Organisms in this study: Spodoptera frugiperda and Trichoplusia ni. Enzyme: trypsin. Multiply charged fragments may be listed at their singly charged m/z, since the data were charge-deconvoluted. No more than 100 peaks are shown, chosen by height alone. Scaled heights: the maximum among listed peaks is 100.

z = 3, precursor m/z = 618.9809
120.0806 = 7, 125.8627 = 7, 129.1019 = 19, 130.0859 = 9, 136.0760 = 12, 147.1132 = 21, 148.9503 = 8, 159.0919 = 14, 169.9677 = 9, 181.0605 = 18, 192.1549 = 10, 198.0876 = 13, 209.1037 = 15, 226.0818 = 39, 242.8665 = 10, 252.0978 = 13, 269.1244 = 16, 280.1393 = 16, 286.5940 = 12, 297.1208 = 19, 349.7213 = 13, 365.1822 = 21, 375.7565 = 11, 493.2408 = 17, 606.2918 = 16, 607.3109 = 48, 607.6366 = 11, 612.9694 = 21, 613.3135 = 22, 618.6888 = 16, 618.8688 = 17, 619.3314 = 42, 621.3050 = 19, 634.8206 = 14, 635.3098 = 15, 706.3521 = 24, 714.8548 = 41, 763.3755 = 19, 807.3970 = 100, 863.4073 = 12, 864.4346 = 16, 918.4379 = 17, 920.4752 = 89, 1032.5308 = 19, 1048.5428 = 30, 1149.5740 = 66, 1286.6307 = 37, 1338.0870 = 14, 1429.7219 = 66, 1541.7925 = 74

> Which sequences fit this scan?
* QNALAAHTQLWQNTMK | secure

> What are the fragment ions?
y1 at 147.1132, y4 at 493.2408, y5 at 621.3050, y7 at 920.4752, y9 at 1149.5740, y10 at 1286.6307, y12^2 at 714.8548, y13 at 1541.7925, b7 at 706.3521, b8 at 807.3970, b10 at 1048.5428, y1-H2O at 129.1019, y1-NH3 at 130.0859, y10-H2O^2 at 634.8206, y10-NH3^2 at 635.3098, b2-NH3 at 226.0818, b3-NH3 at 297.1208, b9-NH3 at 918.4379, precursor-H2O^3 at 612.9694, precursor-NH3^3 at 613.3135, int. AH at 209.1037, int. AAH at 280.1393, imm(W) at 159.0919

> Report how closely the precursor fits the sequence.
Calculated m/z 618.9808 implies an error of +0.1 ppm.

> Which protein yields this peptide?
Uncharacterized protein LOC118280449 isoform X1 (LOC118280449, A0A9R0F3W4, Spodoptera frugiperda), residues 427 to 442; number of other genes with the same peptide: 1.

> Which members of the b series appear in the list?
b7, b8 and b10.